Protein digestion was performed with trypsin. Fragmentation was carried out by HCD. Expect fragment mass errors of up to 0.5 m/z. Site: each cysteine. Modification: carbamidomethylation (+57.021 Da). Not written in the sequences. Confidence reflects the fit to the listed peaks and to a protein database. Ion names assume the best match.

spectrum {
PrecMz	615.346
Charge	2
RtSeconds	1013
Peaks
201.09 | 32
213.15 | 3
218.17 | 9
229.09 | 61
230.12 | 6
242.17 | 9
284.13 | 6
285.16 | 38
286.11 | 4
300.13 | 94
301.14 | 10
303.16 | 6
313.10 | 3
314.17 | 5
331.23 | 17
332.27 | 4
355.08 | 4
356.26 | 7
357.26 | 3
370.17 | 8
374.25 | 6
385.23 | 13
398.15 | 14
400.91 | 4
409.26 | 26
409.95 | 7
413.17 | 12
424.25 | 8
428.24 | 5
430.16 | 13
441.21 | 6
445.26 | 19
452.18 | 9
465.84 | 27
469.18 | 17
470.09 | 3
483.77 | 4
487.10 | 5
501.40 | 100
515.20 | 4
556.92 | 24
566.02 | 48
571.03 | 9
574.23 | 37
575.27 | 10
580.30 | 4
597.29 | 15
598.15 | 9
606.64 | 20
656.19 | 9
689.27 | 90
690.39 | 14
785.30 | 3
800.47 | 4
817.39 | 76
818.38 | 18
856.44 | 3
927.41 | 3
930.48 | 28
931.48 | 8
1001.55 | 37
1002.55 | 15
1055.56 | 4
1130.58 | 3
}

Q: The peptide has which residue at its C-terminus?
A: That is arginine (R).

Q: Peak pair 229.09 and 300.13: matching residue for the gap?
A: gap=71.04; residue=alanine (A); residue mass=71.04

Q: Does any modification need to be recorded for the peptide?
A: No, none to report.

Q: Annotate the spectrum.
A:
- 303.16: y2 +KR
- 374.25: y3 +A
- 445.26: y4 +A
- 574.23: y5 +E
- 689.27: y6 +D
- 817.39: y7 +K
- 409.26: y7++
- 930.48: y8 +L
- 465.84: y8++
- 1001.55: y9 +A
- 501.40: y9++
- 1130.58: y10 +E
- 566.02: y10++
- 229.09: b2 +VE
- 300.13: b3 +A
- 413.17: b4 +L
- 656.19: b6 +KD
- 785.30: b7 +E
- 856.44: b8 +A
- 927.41: b9 +A
- 1055.56: b10 +K
- 285.16: y2-H2O
- 356.26: y3-H2O
- 428.24: y4-NH3
- 800.47: y7-NH3
- 556.92: y10-H2O++
- 201.09: a2
- 385.23: a4
- 606.64: prec-H2O++
- 575.27: y5 M+1
- 690.39: y6 M+1
- 818.38: y7 M+1
- 931.48: y8 M+1
- 1002.55: y9 M+1

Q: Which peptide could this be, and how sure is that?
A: VEALKDEAAKR, 99%